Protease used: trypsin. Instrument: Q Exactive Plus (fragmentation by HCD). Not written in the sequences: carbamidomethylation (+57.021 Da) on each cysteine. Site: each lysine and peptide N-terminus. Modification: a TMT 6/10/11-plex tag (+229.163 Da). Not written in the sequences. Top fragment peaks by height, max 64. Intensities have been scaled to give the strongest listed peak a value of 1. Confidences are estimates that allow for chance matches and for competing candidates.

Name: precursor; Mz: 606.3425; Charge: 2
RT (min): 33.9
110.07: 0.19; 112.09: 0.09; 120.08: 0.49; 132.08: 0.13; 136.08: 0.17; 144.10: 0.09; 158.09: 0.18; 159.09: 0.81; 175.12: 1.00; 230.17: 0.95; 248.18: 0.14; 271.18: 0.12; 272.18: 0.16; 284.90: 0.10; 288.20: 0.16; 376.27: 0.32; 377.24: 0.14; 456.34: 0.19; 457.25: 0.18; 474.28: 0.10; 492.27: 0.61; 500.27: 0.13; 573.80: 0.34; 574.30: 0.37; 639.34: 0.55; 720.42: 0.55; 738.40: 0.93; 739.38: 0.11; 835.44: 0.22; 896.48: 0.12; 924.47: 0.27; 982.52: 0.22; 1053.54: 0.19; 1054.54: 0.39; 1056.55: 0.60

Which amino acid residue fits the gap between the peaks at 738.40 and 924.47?
Difference 186.07, in line with tryptophan (W) (residue mass 186.08).

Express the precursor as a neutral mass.
Evaluating 2 × (m/z − 1.00728) gives 1210.670 Da.

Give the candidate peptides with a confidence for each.
1. FDFVWLR (confident, 99%)

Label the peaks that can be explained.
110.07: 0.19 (?); 112.09: 0.09 (imm R-NH3); 120.08: 0.49 (imm F); 132.08: 0.13 (?); 136.08: 0.17 (?); 144.10: 0.09 (?); 158.09: 0.18 (y1-NH3); 159.09: 0.81 (imm W); 175.12: 1.00 (y1); 230.17: 0.95 (whole tag); 248.18: 0.14 (?); 271.18: 0.12 (y2-NH3); 272.18: 0.16 (?); 284.90: 0.10 (?); 288.20: 0.16 (y2); 376.27: 0.32 (?); 377.24: 0.14 (b1); 456.34: 0.19 (?); 457.25: 0.18 (y3-NH3); 474.28: 0.10 (y3); 492.27: 0.61 (b2); 500.27: 0.13 (?); 573.80: 0.34 (?); 574.30: 0.37 (?); 639.34: 0.55 (b3); 720.42: 0.55 (y5); 738.40: 0.93 (b4); 739.38: 0.11 (?); 835.44: 0.22 (y6); 896.48: 0.12 (?); 924.47: 0.27 (b5); 982.52: 0.22 (?); 1053.54: 0.19 (?); 1054.54: 0.39 (?); 1056.55: 0.60 (?)